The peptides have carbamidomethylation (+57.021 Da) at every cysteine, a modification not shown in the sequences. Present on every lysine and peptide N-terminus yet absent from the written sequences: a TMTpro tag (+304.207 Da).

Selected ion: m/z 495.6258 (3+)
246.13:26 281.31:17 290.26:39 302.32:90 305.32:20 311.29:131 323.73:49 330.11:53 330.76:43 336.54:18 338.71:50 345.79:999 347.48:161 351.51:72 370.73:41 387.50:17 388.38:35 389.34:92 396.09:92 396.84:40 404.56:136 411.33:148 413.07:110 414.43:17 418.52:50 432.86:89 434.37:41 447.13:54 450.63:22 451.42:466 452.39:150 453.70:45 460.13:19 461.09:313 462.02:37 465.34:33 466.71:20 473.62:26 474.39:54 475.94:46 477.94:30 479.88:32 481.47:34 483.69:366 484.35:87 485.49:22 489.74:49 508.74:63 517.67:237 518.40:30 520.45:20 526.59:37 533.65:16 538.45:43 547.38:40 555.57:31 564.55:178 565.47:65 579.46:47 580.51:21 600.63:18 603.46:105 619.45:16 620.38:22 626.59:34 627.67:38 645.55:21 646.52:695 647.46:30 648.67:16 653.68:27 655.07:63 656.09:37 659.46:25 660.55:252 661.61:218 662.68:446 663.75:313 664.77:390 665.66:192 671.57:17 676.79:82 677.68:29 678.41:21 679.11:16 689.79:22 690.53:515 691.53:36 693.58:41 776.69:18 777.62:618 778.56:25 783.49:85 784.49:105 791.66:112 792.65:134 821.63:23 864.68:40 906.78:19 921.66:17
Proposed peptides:
* FIQDPEK [80%]
* none of these [20%]
Fragment ions: y1 at 451.42 | y5(2+) at 461.09 | y3-17 at 660.55 | y6(2+) or b6(2+) at 517.67 | b3(2+) at 347.48 | y4 at 792.65 | b3 at 693.58

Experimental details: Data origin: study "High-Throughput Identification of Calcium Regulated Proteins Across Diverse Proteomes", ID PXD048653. The biological source of the sample is Homo sapiens. Proteome integral solubility alteration (PISA) thermal stability assays were used to find proteins whose thermostability changes with calcium, across human cell lysate, yeast lysate and mouse mitochondria. In these runs, HEK293T lysates treated with EGTA, calcium, magnesium or calcium plus magnesium were heated over a 42-62 °C gradient, and the soluble fractions were TMTpro-multiplexed and fractionated. Digestion was done with trypsin. MS/MS on Orbitrap Eclipse, fragmentation by CID. Fragments were measured at unit resolution, so match them within 0.5 m/z.